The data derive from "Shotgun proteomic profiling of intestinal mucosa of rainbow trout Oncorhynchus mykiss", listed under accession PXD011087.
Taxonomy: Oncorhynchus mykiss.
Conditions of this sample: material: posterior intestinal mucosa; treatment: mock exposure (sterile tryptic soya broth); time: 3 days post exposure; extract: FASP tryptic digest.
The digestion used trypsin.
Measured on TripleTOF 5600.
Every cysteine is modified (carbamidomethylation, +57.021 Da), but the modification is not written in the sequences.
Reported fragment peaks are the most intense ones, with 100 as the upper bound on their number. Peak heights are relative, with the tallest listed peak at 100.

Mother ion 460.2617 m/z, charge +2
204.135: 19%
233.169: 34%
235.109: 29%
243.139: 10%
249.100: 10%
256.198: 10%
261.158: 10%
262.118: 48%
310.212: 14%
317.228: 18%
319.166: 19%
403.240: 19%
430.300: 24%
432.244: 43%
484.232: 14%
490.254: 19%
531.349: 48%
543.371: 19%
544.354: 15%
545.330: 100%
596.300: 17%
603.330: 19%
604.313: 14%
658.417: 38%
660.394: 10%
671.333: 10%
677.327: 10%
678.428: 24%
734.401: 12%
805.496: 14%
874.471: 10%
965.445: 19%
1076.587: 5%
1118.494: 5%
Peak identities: 204.135 (y2), 262.118 (b3), 319.166 (y3), 403.240 (y7++), 432.244 (y4), 545.330 (y5), 658.417 (y6), 805.496 (y7)
What it could be:
- GGFILLDGK: strong
Modifications: none
Precursor mass error: -9.4 ppm
Share of listed intensity explained: 42%